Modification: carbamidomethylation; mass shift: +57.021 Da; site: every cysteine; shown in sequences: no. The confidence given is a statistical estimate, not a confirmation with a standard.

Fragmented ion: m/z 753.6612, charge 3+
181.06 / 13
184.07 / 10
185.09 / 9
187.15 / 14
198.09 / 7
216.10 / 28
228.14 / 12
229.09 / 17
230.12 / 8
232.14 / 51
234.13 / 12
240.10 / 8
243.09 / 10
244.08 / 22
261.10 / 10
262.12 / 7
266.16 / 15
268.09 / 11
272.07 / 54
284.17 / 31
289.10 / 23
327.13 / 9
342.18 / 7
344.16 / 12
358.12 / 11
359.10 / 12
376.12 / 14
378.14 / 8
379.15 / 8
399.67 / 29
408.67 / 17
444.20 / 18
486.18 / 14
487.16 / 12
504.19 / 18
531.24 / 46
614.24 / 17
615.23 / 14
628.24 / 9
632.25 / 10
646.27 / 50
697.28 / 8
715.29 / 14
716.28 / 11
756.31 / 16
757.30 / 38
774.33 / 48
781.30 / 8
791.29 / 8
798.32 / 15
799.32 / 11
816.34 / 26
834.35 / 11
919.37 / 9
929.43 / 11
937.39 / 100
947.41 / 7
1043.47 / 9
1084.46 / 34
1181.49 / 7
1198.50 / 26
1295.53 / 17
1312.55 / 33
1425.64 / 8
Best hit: QCSQQTTLNNFYQDSCHK
Confidence in the match: 0.99
Theoretical neutral mass: 2257.9481 Da; Precursor mass error: +6.1 ppm; Explained intensity: 73%; Cleavages seen: 13 of 17; Neutral mass: 2257.962 Da; Order not shown by the fragments: Q1-C2, S3-Q4, H17-K18
Ions assigned: 198.09: internal-SQ-H2O | 216.10: internal-SQ | 228.14: internal-LN | 229.09: internal-NN | 230.12: internal-QT | 234.13: internal-NF-CO | 261.10: a2 | 262.12: internal-NF | 266.16: y2-H2O | 272.07: b2-NH3 | 284.17: y2 | 289.10: b2 | 342.18: internal-LNN | 344.16: internal-SQQ | 358.12: b3-H2O | 379.15: y6-NH3++ | 444.20: y3 | 486.18: b4-H2O | 487.16: b4-NH3 | 504.19: b4 | 531.24: y4 | 614.24: b5-H2O | 615.23: b5-NH3 | 632.25: b5 | 646.27: y5 | 715.29: b6-H2O | 756.31: y6-H2O | 757.30: y6-NH3 | 774.33: y6 | 816.34: b7-H2O | 834.35: b7 | 919.37: y7-H2O | 929.43: b8-H2O | 937.39: y7 | 1043.47: b9-H2O | 1084.46: y8 | 1181.49: y9-NH3 | 1198.50: y9 | 1295.53: y10-NH3 | 1312.55: y10 | 1425.64: y11

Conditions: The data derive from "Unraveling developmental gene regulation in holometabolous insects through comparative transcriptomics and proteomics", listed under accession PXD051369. The origin of the sample is Bombyx mori. Recorded for this sample: material: whole animal; time: egg, freshly laid (white); stage: egg. Protein digestion was performed with trypsin. Acquisition details: instrument Orbitrap Exploris 480, fragmentation HCD.